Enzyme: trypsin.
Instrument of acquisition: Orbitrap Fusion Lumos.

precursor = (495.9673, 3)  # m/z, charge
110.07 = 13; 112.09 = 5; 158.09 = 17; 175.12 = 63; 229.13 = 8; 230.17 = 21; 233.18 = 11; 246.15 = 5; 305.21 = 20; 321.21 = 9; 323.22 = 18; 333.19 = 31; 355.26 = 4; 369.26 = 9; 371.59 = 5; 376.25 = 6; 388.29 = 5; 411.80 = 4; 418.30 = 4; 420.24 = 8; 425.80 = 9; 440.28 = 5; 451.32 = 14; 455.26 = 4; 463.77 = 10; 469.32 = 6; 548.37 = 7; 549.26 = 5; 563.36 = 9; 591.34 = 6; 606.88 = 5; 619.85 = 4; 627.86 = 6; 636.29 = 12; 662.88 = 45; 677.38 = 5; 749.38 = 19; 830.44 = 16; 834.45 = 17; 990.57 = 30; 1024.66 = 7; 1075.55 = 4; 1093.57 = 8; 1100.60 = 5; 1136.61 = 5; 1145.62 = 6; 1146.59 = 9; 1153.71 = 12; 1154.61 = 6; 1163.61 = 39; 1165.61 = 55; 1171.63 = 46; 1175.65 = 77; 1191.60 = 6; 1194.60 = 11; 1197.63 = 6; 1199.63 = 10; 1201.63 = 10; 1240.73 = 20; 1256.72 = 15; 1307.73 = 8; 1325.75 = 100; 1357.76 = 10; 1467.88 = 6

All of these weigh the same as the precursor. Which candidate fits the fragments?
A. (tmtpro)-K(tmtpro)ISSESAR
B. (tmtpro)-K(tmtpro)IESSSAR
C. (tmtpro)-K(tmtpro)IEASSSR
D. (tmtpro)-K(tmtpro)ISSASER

A. Tally of matched b and y ions: 12 for A, 9 for B, 5 for C and 8 for D.

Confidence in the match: 0.99
Explained peaks:
immonium R-NH3: 112.09
y_1-NH3: 158.09
y_1: 175.12
y_2-NH3: 229.13
y_2: 246.15
tag ion: 305.21
y_3: 333.19
b_1 2+: 369.26
b_2 2+: 425.80
b_3 2+: 469.32
y_5: 549.26
y_6: 636.29
y_7: 749.38
b_4: 1024.66
b_5: 1153.71
b_6: 1240.73